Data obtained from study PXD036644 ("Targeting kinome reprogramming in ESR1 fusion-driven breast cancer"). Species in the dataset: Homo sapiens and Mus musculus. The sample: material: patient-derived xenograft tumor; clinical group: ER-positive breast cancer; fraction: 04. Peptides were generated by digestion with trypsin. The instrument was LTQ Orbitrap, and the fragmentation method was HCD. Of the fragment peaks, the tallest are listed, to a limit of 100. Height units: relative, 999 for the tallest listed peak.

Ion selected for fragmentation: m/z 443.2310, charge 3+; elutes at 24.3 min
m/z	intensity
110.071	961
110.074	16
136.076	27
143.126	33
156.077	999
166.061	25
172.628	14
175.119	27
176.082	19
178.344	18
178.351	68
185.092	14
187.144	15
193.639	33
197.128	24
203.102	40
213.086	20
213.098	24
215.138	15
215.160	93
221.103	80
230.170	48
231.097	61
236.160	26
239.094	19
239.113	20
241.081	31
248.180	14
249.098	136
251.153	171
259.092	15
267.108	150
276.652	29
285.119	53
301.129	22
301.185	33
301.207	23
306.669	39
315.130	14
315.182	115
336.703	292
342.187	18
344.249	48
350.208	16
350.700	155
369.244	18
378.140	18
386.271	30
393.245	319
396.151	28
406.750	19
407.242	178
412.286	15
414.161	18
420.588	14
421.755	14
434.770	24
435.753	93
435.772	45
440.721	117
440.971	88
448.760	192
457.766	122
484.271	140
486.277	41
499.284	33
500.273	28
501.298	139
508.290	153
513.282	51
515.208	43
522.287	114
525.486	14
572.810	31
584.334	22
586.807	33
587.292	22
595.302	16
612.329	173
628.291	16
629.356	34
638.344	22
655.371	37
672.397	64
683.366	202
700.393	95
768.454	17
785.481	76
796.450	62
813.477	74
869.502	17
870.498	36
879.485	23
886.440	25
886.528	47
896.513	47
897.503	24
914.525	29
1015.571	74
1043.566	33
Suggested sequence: [+229.1629]-RDQALTEEH
ID confidence: 0.99
PTMs: a TMT 6/10/11-plex tag on the N-terminus | Formula: C52[13C]4H91N16[15N]O20 | Theoretical neutral mass: 1326.6731 Da | Mass error: -1.4 ppm | Share of listed intensity explained: 68% | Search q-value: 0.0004 | Observed mass: 1326.671 Da | Cleavage: one end was not made by the enzyme
Ion assignments: immonium H = 110.071; y1 = 156.077; internal-LT-CO = 187.144; b1^2 = 193.639; internal-LT-H2O = 197.128; internal-TE-CO = 203.102; internal-TE-H2O = 213.086; internal-LT = 215.138; whole tag = 230.170; internal-TE = 231.097; internal-EE-H2O = 241.081; b2^2 = 251.153; internal-EE = 259.092; y2-H2O = 267.108; y2 = 285.119; b3-NH3^2 = 306.669; internal-DQA = 315.130; b3^2 = 315.182; b4-NH3^2 = 342.187; b4^2 = 350.700; b1 = 386.271; y3-H2O = 396.151; b5^2 = 407.242; y3 = 414.161; b6-H2O^2 = 448.760; b6^2 = 457.766; b2-NH3 = 484.271; b2 = 501.298; b7-H2O^2 = 513.282; y4 = 515.208; b7^2 = 522.287; b8^2 = 586.807; b3-NH3 = 612.329; y5 = 628.291; b3 = 629.356; a4 = 672.397; b4-NH3 = 683.366; b4 = 700.393; a5 = 785.481; b5-NH3 = 796.450; b5 = 813.477; a6 = 886.528; b6-H2O = 896.513; b6-NH3 = 897.503; b6 = 914.525; a7 = 1015.571; b7 = 1043.566